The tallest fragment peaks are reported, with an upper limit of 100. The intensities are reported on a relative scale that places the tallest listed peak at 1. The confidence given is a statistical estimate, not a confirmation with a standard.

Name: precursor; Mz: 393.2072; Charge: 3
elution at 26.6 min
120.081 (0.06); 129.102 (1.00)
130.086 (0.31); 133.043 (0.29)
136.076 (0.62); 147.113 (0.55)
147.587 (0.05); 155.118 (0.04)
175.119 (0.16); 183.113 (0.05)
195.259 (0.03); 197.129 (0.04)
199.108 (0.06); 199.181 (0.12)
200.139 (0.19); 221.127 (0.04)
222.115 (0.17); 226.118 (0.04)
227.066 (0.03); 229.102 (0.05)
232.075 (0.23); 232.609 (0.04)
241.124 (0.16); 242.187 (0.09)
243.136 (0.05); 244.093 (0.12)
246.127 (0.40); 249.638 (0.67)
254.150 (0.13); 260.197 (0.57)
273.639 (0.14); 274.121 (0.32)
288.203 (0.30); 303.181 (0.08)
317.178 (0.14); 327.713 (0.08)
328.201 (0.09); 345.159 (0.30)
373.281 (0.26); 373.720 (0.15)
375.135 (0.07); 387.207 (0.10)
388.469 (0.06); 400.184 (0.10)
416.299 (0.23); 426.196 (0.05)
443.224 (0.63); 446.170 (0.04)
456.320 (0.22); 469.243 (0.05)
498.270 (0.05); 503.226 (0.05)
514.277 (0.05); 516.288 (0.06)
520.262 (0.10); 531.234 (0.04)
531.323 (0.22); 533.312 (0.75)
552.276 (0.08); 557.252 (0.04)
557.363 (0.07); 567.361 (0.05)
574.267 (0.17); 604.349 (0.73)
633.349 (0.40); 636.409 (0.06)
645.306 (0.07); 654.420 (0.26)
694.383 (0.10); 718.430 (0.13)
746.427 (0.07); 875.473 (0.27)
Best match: AKQDMAC(cam)LLK, firm, 99%
Mods: carbamidomethylation on C7 | Monoisotopic mass: 1176.5995 Da | Precursor error: +0.2 ppm | Matched intensity: 48% | Backbone bonds with an ion: 8 of 9 | Precursor neutral mass: 1176.600 Da
Interpreted peaks: 147.113 -> y1 +K; 260.197 -> y2 +L; 373.281 -> y3 +L; 533.312 -> y4 +C(cam); 604.349 -> y5 +A; 200.139 -> b2 +AK; 328.201 -> b3 +Q; 443.224 -> b4 +D; 222.115 -> b4(2+); 574.267 -> b5 +M; 645.306 -> b6 +A; 129.102 -> y1-H2O; 130.086 -> y1-NH3; 242.187 -> y2-H2O; 516.288 -> y4-NH3; 183.113 -> b2-NH3; 426.196 -> b4-NH3; 387.207 -> parent-H2O(3+); 345.159 -> internal-AC(cam)L; 375.135 -> internal-QDM; 446.170 -> internal-QDMA; 503.226 -> internal-KQDM; 133.043 -> imm(C(cam))
Likely co-fragmented peptide: HRPELIEYDKLR/4 at m/z 392.97, with 175.119 -> y1; 288.203 -> y2; 416.299 -> y3; 520.262 -> b4; 531.323 -> y4; 633.349 -> b5; 746.427 -> b6; 875.473 -> b7

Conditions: Derived from Homo sapiens. Digest: trypsin.